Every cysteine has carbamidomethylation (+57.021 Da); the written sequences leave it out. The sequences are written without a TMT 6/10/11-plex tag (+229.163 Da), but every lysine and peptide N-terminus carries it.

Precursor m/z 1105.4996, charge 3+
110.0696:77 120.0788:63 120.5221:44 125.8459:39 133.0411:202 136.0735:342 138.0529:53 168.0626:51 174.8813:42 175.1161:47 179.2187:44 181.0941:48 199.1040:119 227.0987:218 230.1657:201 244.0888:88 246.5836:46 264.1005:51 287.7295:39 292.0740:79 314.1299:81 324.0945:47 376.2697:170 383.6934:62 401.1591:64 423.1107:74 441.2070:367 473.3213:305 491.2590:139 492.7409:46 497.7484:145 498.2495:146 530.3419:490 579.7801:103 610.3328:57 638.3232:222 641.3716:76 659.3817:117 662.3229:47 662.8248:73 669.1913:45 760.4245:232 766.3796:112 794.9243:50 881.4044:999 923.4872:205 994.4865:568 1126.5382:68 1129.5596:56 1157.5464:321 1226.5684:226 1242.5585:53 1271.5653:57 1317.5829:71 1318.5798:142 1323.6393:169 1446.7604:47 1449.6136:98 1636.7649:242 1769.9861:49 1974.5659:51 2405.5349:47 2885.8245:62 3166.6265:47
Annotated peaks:
Imm-F	120.0788
Imm-C(cam)	133.0411
Imm-Y	136.0735
internal-PT-H2O	181.0941
internal-PT	199.1040
internal-PE	227.0987
tag ion	230.1657
internal-QD	244.0888
internal-CM	292.0740
internal-PES	314.1299
internal-YC	324.0945
y(1)+	376.2697
internal-PTSD	401.1591
internal-CMM	423.1107
y(2)+	473.3213
b(3)+	491.2590
y(3)+	530.3419
a(4)+	610.3328
b(4)+	638.3232
y(4)-H2O+	641.3716
y(4)+	659.3817
y(10)++	662.3229
y(10)++ 13C	662.8248
y(5)+	760.4245
b(5)+	766.3796
b(6)+	881.4044
y(6)+	923.4872
b(7)+	994.4865
a(8)+	1129.5596
b(8)+	1157.5464
b(9)+	1317.5829
y(10)+	1323.6393
y(13)+	1636.7649
Ranking:
#1 SSSFQDLYCMMVPESPTSDYTEGPK (very strong)
PTMs: only the fixed ones; Elemental formula: C138[13C]8H222N30[15N]2O49S3; Precursor error: -14.0 ppm; Cleavages seen: 15 of 24; Source protein: Diacylglycerol lipase-alpha (Dagla, Q6WQJ1); Organism: Mus musculus; Order taken from the database: S1-S3, M10-V12, P13-S15, P16-D19

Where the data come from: The sample comes from Mus musculus. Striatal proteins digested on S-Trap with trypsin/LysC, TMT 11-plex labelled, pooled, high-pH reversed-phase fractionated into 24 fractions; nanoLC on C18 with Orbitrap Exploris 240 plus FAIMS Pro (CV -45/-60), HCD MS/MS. Experimental condition: run type: fraction series; material: striatum; mixed conditions: vehicle + L-dopa and sitagliptin + L-dopa; fraction: fraction 03. The digesting enzyme was trypsin. Fragmentation: HCD; instrument: Orbitrap Exploris 240.